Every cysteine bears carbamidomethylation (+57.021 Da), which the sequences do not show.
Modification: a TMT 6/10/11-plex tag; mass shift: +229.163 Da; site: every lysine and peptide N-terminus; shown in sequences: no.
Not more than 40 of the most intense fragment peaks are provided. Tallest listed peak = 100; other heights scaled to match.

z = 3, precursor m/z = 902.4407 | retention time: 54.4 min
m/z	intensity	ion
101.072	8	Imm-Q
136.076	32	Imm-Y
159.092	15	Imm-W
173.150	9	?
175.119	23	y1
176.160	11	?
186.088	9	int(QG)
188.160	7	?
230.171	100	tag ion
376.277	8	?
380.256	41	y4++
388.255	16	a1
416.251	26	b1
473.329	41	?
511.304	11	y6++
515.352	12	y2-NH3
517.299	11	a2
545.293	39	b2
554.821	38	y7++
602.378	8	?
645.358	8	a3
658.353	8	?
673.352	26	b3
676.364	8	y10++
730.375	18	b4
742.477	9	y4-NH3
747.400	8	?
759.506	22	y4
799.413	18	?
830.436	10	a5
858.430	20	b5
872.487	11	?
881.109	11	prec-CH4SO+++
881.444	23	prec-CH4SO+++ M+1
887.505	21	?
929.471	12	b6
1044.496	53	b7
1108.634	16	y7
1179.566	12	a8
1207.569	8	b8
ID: WEQGQADYM[+15.9949]GADSFDNIKR
P(correct): 99%
Elemental formula: C112[13C]8H179N29[15N]2O38S
Mass error: +1.7 ppm
Matched intensity: 81%
Bonds covered: 13 of 18
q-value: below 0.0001
Protein match: Glycogenin-1 (Gyg1, Q9R062)
Location: 308-326
Taxon: Mus musculus
Precursor neutral mass: 2704.300 Da

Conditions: The origin of the sample is Mus musculus. Experimental condition: material: skeletal muscle. Proteolytic enzyme: trypsin. Data acquired on Q Exactive HF.